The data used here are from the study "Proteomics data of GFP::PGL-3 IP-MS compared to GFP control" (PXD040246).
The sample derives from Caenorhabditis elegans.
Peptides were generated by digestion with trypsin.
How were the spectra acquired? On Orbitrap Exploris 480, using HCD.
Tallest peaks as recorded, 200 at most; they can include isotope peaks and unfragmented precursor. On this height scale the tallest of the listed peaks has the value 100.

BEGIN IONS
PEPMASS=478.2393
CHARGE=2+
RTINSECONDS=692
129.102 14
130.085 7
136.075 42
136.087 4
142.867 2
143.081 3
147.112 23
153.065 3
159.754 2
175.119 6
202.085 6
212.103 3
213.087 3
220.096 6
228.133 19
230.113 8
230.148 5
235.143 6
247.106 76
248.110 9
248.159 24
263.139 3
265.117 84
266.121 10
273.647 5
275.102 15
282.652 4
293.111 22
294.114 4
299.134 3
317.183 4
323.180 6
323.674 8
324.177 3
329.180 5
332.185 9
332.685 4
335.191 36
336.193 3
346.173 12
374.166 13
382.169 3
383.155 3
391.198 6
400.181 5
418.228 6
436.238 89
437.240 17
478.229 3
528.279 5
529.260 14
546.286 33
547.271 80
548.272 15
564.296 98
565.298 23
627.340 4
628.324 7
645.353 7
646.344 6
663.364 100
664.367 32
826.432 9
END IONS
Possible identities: {"EYVQTSTK": "99%"}
Modified residues: none; Formula: C41H66N10O16; Monoisotopic mass: 954.4658 Da; Share of listed intensity explained: 83%; Bond coverage: 7 of 7; Source protein: Putative H/ACA ribonucleoprotein complex subunit 4 (dkc-1, O17919); Organism: Caenorhabditis elegans
Peak labels: 129.10 y1-H2O, 130.09 y1-NH3, 136.08 imm. Y, 147.11 y1, 212.10 QT-H2O internal, 228.13 VQ internal, 230.11 QT internal, 230.15 y2-H2O, 235.14 YV-CO internal, 248.16 y2, 263.14 YV internal, 265.12 a2, 266.12 a2+i, 273.65 y5-H2O^2, 275.10 b2-H2O, 282.65 y5^2, 293.11 b2, 294.11 b2+i, 317.18 y3-H2O, 323.18 y6-H2O^2, 323.67 y6-NH3^2, 324.18 y6-NH3^2+i, 329.18 VQT internal, 332.19 y6^2, 332.69 y6^2+i, 335.19 y3, 336.19 y3+i, 374.17 b3-H2O, 391.20 YVQ internal, 418.23 y4-H2O, 436.24 y4, 437.24 y4+i, 546.29 y5-H2O, 547.27 y5-NH3, 548.27 y5-NH3+i, 564.30 y5, 565.30 y5+i, 645.35 y6-H2O, 663.36 y6, 664.37 y6+i, 826.43 y7